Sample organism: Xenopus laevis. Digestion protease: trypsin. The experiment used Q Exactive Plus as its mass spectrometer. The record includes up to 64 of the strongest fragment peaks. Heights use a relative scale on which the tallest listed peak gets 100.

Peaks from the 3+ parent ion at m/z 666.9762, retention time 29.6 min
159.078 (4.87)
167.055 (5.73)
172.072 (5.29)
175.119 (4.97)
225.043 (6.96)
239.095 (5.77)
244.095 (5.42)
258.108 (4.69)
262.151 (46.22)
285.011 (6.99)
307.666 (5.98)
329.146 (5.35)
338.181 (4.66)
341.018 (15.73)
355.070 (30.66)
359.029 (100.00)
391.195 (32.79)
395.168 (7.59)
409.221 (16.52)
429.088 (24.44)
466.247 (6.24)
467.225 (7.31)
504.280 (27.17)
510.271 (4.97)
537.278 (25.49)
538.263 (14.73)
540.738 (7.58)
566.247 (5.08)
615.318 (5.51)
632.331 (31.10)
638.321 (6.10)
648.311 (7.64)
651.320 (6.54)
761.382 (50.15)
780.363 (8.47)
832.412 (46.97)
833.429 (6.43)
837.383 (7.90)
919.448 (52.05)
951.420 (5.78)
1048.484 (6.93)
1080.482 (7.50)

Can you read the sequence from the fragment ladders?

Charge 3+ and m/z 666.9762 put the neutral mass of the precursor at 1997.907 Da.

The y-ion series, read from the C-terminus, with a start of 19.018 (water plus a proton):
y1 175.119: +156.101 = R
y2 262.151: +87.032 = S
y3 391.195: +129.044 = E
y4 504.280: +113.085 = L/I
y5 632.331: +128.051 = Q
y6 761.382: +129.051 = E
y7 832.412: +71.030 = A
y8 919.448: +87.036 = S
y9 1048.484: +129.036 = E
Remainder from the last y ion to MH+: 950.43 = residues not identified by this step

The b series goes from the N-terminus, and its starting value is a proton (1.007):
b2 159.078: +158.071 = a mass that would fit A + S, or G + T
b? 466.247: +307.169 = residues not identified by this step
b? 537.278: +71.031 = A
b? 651.320: +114.042 = N
b? 780.363: +129.043 = E
b? 837.383: +57.020 = G
b? 951.420: +114.037 = N
b? 1080.482: +129.062 = E

That gives <158.071><307.169>ANEGNESAEQLESR; these steps do not settle the rest. L stands for leucine or isoleucine, which have the same mass.

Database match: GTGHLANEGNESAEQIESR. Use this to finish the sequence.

158.071: GT, 158.069 by calculation
307.169: GHL, 307.164 by calculation
Its calculated mass is 1997.904 Da, and the precursor gives 1997.907.

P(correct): 0.99
Peak labels: y8 919.45; y6 761.38; y7 832.41; y2 262.15; y3 391.20; y5 632.33; y4 504.28; b6 537.28; internal TGHL 409.22; b8 780.36; b9 837.38; b11²⁺ 540.74; b11 1080.48; y9 1048.48; b7 651.32; b5 466.25; y5-H2O²⁺ 307.67; b10 951.42; y5-NH3 615.32; internal NE 244.10; internal AEQ 329.15; internal GN 172.07; y1 175.12; b2 159.08; internal EQ 258.11